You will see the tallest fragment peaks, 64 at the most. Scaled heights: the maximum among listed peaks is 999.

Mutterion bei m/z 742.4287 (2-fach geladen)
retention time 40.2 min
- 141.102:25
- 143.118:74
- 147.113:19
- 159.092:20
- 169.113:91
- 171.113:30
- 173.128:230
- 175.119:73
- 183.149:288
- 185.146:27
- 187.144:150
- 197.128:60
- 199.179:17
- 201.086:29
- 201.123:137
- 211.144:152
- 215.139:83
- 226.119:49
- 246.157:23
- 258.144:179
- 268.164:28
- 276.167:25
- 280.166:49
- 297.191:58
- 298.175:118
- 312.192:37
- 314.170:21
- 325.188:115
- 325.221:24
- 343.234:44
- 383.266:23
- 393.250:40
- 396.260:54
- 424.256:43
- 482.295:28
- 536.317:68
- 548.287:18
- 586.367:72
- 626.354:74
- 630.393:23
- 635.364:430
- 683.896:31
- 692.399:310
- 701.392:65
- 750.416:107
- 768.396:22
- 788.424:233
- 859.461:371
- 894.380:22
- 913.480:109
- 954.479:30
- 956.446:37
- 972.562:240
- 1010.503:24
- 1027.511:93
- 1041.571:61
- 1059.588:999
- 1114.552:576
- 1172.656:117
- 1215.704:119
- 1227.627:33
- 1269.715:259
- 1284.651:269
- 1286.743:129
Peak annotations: 175.12: y1 +R, 246.16: y2 +A, 586.37: y5 +NLL, 701.39: y6 +D, 788.42: y7 +S, 859.46: y8 +A, 1059.59: y10 +SL, 1172.66: y11 +I, 1269.72: y12 +P, 635.36: y12(2+), 215.14: b2 +TL, 312.19: b3 +P, 1041.57: y10-H2O, 626.35: y12-H2O(2+), 197.13: b2-H2O, 187.14: a2, 183.15: int(LP-CO), 211.14: int(LP), 280.17: int(PIS-H2O), 298.18: int(PIS), 482.30: int(PISLA)
Possible sequences: {"TLPISLASDNLLAR": "near certain, 99%"}
Modified residues: none; Chemical formula: C65H114N18O21; Mass error: +1.5 ppm; Intensity explained: 51%; Bonds covered: 9 of 13; Stretches of unproven order: T1-L2, S5-L6, N10-L12
Probably mixed in: SIGLSNYDVFLTR, charge 2, m/z 742.89; its peaks: 201.12: b2, 258.14: b3, 276.17: y2, 536.32: y4, 750.42: y6, 913.48: y7, 1114.55: y9, 1284.65: y11

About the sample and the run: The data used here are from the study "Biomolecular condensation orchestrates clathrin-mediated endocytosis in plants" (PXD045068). The sample is from Arabidopsis thaliana. Sample conditions: strain: PSB-D; material: cell suspension culture. Protease for the digest: trypsin. Note that the instrument was Q Exactive.